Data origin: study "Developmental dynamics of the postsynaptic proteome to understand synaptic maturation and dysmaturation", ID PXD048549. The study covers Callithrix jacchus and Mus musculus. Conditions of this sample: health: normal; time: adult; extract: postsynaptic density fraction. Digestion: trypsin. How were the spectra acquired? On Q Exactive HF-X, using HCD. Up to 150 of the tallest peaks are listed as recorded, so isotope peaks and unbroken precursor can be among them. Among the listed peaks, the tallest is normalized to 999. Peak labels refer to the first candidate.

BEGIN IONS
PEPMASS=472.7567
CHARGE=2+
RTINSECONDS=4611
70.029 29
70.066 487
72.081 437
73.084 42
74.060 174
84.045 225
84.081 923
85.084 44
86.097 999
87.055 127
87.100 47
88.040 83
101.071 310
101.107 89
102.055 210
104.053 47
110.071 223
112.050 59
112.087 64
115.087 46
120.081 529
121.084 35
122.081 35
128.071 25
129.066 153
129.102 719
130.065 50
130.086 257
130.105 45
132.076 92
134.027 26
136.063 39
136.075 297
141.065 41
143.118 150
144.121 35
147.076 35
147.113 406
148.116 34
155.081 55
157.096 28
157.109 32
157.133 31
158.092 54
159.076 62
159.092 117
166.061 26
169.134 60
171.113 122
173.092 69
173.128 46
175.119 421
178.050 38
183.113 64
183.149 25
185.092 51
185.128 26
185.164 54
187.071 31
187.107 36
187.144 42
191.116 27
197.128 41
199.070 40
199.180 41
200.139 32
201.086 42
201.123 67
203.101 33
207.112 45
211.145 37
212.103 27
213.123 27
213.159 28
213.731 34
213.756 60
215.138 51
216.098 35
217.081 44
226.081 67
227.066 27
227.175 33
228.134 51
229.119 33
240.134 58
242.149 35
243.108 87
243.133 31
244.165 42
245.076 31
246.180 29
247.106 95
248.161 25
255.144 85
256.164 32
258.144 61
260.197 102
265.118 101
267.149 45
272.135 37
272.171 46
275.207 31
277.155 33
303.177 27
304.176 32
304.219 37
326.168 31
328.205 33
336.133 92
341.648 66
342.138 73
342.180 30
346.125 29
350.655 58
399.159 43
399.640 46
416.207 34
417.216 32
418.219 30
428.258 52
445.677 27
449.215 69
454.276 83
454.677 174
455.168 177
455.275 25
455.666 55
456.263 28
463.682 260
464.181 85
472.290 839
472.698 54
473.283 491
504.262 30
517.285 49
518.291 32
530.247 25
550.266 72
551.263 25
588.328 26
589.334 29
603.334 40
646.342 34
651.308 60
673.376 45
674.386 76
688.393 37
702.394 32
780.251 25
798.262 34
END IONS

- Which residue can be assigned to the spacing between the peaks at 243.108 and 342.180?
  That is a gap of 99.072, so it matches valine (V) (residue mass 99.068).

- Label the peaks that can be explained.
  72.081 -> Imm-V; 73.084 -> Imm-V isotope; 84.045 -> Imm-E-H2O; 84.081 -> Imm-K-NH3; 85.084 -> Imm-K-NH3 isotope; 86.097 -> Imm-L/I; 87.055 -> a1; 87.100 -> Imm-L/I isotope; 88.040 -> Imm-D; 101.071 -> Imm-Q; 101.107 -> Imm-K; 102.055 -> Imm-E; 129.102 -> y1-H2O; 130.086 -> y1-NH3; 130.105 -> y1-H2O isotope; 147.113 -> y1; 148.116 -> y1 isotope; 226.081 -> b2-NH3; 243.108 -> b2; 260.197 -> y2; 342.180 -> b3; 504.262 -> y4; 603.334 -> y5; 702.394 -> y6

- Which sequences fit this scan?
  1) NQVVEDLK | 0.95

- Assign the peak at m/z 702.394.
  mz=702.394; ion=y6; description=the last 6 residues (VVEDLK), charge 1+